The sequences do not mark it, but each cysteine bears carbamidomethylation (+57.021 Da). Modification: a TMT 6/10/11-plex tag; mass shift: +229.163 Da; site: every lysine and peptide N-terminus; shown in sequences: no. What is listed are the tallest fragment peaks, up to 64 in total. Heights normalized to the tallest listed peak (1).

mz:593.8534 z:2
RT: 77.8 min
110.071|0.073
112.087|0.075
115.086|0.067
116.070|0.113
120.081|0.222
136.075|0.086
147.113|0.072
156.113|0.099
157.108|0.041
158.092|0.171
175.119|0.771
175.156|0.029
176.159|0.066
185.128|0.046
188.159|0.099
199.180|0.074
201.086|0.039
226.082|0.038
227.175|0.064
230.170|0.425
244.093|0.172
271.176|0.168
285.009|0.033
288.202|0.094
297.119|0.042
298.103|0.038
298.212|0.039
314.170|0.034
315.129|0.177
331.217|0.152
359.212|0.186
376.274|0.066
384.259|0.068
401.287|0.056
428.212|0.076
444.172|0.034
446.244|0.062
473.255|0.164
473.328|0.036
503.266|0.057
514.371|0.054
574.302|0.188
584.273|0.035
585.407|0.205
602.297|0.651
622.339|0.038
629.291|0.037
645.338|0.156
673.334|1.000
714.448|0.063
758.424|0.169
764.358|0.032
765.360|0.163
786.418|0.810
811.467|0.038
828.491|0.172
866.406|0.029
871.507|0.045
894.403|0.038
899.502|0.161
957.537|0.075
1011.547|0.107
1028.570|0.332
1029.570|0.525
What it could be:
* ENEALLLR 0.99
Modifications: only the fixed ones
Calculated monoisotopic mass: 1185.6920 Da
Precursor error: +0.2 ppm
Intensity explained: 72%
Protein: Fermitin family homolog 2 (FERMT2, Q96AC1)
Species: Homo sapiens
Precursor neutral mass: 1185.692 Da
Order not shown by the fragments: none
Marked peaks: 112.087 is immonium R-NH3; 157.108 is y1-H2O; 158.092 is y1-NH3; 175.119 is y1; 185.128 is internal-AL; 199.180 is internal-LL-CO; 201.086 is internal-EA; 226.082 is internal-NE-H2O; 227.175 is internal-LL; 230.170 is tag ion; 244.093 is internal-NE; 271.176 is y2-NH3; 288.202 is y2; 297.119 is internal-NEA-H2O; 298.212 is internal-ALL; 314.170 is internal-EAL; 315.129 is internal-NEA; 331.217 is a1; 359.212 is b1; 384.259 is y3-NH3; 401.287 is y3; 428.212 is internal-NEAL; 473.255 is b2; 514.371 is y4; 574.302 is a3; 585.407 is y5; 602.297 is b3; 645.338 is a4; 673.334 is b4; 714.448 is y6; 758.424 is a5; 786.418 is b5; 811.467 is y7-NH3; 828.491 is y7; 871.507 is a6; 899.502 is b6

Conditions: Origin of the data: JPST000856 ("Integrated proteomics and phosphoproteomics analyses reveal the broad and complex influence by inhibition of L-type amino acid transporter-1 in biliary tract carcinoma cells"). This sample is of Homo sapiens origin. Sample details: strain: KKU-100; material: biliary tract cancer cells; extract: whole proteome. The peptides result from digestion with trypsin. Instrument: Q Exactive.